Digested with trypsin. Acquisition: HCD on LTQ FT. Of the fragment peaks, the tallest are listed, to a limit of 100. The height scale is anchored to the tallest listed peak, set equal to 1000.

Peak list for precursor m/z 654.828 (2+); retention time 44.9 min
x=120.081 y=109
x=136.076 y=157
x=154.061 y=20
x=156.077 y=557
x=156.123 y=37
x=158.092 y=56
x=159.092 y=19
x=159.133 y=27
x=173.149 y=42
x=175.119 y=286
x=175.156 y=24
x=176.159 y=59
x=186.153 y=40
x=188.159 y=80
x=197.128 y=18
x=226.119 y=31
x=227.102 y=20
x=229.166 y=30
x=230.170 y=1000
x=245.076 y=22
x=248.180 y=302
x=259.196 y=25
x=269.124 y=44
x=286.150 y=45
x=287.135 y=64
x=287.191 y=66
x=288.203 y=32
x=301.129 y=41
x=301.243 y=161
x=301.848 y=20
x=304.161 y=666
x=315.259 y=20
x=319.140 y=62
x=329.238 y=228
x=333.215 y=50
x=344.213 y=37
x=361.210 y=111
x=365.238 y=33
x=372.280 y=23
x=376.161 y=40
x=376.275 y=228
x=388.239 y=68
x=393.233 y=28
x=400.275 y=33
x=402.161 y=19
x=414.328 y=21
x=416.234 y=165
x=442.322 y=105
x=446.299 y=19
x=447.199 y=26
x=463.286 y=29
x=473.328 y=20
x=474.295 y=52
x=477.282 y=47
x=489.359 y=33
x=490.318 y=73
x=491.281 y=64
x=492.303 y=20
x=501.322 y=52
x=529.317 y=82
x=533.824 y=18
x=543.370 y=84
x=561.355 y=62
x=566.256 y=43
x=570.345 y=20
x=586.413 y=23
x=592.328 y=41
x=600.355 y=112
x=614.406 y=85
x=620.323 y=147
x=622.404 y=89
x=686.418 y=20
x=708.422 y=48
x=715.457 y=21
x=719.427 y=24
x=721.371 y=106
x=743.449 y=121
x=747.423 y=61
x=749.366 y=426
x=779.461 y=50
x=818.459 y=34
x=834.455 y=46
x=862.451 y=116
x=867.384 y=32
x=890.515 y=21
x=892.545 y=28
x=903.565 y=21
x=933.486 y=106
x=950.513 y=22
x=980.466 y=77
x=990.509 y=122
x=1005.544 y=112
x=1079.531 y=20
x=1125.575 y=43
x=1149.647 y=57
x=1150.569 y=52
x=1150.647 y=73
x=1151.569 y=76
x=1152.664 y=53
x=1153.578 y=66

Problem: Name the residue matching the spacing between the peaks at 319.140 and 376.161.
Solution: Peak-to-peak difference 57.021; matches glycine (G), residue mass 57.021.

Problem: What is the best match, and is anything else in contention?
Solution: (+229.16)-GGFEEIAGYH (99%)

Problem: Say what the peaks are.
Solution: 120.081 imm(F), 136.076 imm(Y), 156.077 y1, 230.170 tag ion, 259.196 a1, 287.191 b1, 301.129 y2-H2O, 319.140 y2, 344.213 b2, 376.161 y3, 447.199 y4, 463.286 a3, 491.281 b3, 592.328 a4, 620.323 b4, 721.371 a5, 749.366 b5, 834.455 a6, 862.451 b6, 933.486 b7, 990.509 b8, 1125.575 a9, 1153.578 b9

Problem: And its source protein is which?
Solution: Hemocyanin type 1 (A0A7R6RYX0), residues 2960 to 2969.

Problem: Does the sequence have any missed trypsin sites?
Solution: None were missed.